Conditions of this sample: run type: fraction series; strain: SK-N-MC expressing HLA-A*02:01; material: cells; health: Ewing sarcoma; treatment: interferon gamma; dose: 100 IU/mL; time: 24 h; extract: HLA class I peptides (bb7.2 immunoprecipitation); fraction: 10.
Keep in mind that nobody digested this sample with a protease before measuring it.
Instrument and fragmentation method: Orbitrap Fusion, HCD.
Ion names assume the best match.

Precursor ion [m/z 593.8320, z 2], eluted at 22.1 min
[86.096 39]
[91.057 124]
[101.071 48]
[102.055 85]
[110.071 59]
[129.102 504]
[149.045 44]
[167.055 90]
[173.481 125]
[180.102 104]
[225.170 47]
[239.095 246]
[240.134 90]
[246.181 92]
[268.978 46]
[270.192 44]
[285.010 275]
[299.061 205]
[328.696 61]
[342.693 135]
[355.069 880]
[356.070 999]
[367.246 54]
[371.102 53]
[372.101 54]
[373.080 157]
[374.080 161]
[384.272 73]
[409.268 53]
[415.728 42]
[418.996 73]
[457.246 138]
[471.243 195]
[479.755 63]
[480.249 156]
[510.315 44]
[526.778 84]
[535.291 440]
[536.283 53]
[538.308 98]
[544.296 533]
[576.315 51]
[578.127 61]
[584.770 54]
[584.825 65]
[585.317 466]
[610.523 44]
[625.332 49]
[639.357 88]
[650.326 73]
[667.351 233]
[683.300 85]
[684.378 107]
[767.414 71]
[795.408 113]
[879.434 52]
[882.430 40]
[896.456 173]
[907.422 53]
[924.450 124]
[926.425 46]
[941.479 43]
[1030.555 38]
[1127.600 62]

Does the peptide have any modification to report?
None.

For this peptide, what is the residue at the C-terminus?
Valine, i.e. V.

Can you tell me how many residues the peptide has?
Residue count: 9.

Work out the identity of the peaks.
- imm(L/I), 86.096
- imm(Q), 101.071
- imm(E), 102.055
- y2, 246.181
- b2, 270.192
- b5++, 342.693
- b3-NH3, 409.268
- b7++, 471.243
- b8-NH3++, 526.778
- b8++, 535.291
- b4-NH3, 538.308
- precursor-H2O++, 584.825
- precursor-NH3++, 585.317
- b5-NH3, 667.351
- b5, 684.378
- b6-NH3, 795.408
- b7-NH3, 924.450
- b7, 941.479
- y8, 1030.555

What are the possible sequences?
RLREEQEKV
Estimated confidence: secure, 99%